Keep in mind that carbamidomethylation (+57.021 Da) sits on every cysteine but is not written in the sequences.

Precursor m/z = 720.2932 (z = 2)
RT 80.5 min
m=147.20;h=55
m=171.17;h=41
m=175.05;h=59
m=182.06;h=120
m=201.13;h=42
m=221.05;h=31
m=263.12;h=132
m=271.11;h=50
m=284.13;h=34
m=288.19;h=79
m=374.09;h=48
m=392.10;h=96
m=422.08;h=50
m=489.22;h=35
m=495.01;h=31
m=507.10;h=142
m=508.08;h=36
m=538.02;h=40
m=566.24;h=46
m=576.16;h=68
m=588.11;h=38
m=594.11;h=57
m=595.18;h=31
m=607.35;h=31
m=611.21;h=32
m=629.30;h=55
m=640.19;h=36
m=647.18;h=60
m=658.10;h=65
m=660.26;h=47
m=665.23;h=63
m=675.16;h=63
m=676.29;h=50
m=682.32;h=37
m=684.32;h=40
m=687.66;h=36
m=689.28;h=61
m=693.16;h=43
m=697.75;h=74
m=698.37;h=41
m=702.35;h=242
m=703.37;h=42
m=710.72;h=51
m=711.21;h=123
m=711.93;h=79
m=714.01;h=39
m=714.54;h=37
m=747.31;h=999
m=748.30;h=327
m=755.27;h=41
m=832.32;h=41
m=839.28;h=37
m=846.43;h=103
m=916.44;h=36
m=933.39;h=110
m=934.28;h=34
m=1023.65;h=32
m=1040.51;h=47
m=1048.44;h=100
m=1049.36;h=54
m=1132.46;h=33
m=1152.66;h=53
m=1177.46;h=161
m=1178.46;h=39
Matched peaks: 175.05 is y1 | 422.08 is y3 | 747.31 is y6 | 846.43 is y7 | 933.39 is y8 | 1048.44 is y9 | 1177.46 is y10 | 263.12 is b2 | 392.10 is b3 | 507.10 is b4 | 594.11 is b5 | 693.16 is b6 | 916.44 is y8-17 | 374.09 is b3-18 | 489.22 is b4-18 | 576.16 is b5-18 | 675.16 is b6-18 | 566.24 is a5 | 665.23 is a6 | 711.21 is p-18^2 | 508.08 is b4+i | 748.30 is y6+i | 934.28 is y8+i | 1049.36 is y9+i
Peptide: DM[Oxidation]EDSVPLDCSR [high]
PTMs: oxidation on M2 | Calculated monoisotopic mass: 1438.5704 Da | Intensity explained: 59% | Backbone bonds with an ion: 7 of 11 | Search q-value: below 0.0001 | From protein: Vang-like protein 2 (Vangl2, Q91ZD4) | Position in protein: 94-105 | Species: Mus musculus | Order not fixed by the main ion series: D1-M2, P7-D9, C10-S11

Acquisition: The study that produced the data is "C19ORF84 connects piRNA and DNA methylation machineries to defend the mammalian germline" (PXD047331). In terms of species, the sample is from Mus musculus. Cleavage enzyme: trypsin. Recorded with HCD fragmentation (instrument: Orbitrap Fusion Lumos). Fragments were measured at unit resolution, so match them within 0.5 m/z.